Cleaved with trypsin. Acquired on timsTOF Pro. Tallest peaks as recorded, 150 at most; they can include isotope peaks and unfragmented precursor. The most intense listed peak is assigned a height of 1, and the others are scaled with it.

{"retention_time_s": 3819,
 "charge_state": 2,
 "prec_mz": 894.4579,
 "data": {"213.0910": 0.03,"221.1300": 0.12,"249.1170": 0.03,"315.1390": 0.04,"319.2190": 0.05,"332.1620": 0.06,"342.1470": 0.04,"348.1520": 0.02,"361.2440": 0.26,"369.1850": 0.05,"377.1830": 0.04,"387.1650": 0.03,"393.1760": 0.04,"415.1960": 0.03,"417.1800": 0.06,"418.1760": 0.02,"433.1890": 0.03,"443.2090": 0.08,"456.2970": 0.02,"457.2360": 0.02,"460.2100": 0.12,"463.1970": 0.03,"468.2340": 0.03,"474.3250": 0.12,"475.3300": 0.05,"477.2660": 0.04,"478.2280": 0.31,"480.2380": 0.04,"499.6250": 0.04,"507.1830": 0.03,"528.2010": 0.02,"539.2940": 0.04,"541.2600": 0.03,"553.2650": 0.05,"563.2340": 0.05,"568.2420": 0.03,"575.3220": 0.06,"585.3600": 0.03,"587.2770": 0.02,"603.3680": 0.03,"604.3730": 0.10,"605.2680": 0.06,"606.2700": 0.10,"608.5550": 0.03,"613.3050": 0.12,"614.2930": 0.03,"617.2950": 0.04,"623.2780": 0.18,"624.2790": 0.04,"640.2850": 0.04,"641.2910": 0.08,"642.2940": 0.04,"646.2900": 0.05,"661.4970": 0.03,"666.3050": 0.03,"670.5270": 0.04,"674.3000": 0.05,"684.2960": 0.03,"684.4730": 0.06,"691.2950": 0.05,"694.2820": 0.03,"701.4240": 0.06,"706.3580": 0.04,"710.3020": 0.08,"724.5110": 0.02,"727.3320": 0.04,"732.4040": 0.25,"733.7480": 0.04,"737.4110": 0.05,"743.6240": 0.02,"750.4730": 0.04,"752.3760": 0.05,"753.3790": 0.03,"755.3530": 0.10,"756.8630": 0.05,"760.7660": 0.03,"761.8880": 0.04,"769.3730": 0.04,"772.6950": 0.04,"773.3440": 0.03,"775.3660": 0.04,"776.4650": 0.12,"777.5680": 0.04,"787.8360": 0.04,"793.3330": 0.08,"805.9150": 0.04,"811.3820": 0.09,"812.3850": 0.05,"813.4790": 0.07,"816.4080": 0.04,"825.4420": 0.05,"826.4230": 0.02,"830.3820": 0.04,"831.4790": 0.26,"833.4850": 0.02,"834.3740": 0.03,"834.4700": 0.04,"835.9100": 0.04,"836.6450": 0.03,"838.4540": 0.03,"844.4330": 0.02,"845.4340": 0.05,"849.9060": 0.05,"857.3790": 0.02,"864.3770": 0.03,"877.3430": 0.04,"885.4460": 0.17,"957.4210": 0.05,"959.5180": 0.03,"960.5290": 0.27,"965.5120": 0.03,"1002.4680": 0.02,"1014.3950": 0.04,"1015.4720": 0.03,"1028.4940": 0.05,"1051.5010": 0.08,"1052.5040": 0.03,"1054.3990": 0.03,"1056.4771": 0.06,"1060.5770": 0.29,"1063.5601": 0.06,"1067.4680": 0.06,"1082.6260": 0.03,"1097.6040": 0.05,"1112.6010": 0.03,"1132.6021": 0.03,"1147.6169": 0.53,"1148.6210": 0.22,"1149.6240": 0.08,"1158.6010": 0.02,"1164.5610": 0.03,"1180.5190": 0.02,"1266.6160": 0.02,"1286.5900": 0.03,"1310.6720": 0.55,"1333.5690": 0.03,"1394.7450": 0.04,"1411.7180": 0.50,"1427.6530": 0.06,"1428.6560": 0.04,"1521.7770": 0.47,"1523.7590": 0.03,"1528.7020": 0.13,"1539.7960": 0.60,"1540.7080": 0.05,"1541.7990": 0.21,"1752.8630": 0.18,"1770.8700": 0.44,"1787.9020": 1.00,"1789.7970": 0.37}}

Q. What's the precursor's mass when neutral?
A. 1786.901 Da; that is (m/z − 1.00728) times 2.

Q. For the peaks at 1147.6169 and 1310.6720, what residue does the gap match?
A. Delta = 163.0551; match: tyrosine (Y) (residue mass 163.0633).

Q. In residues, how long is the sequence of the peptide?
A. The peptide is 15 residues long.

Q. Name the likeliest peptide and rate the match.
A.
  TFQTYSTQVEEITLK: very high, 99%

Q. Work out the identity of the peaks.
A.
221.1300	a2
249.1170	b2
361.2440	y3
377.1830	b3
393.1760	internal QTY
460.2100	b4-H2O
474.3250	y4
475.3300	y4 M+1
478.2280	b4
585.3600	y5-H2O
603.3680	y5
623.2780	b5-H2O
624.2790	b5-H2O M+1
641.2910	b5
642.2940	b5 M+1
706.3580	y12²⁺
710.3020	b6-H2O
732.4040	y6
761.8880	y13-NH3²⁺
813.4790	y7-H2O
831.4790	y7
885.4460	prec-H2O²⁺
957.4210	b8
959.5180	y8
1028.4940	a9
1056.4771	b9
1060.5770	y9
1147.6169	y10
1148.6210	y10 M+1
1149.6240	y10 M+2
1310.6720	y11
1411.7180	y12
1427.6530	b12
1428.6560	b12 M+1
1521.7770	y13-H2O
1528.7020	b13
1539.7960	y13
1787.9020	prec

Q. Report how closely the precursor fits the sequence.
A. theoretical_mz=894.4567; error=+1.3 ppm.

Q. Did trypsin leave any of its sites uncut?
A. No.

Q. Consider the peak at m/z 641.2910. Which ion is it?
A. Assignment for m/z 641.2910: b5, i.e. the first 5 residues (TFQTY), charge 1+.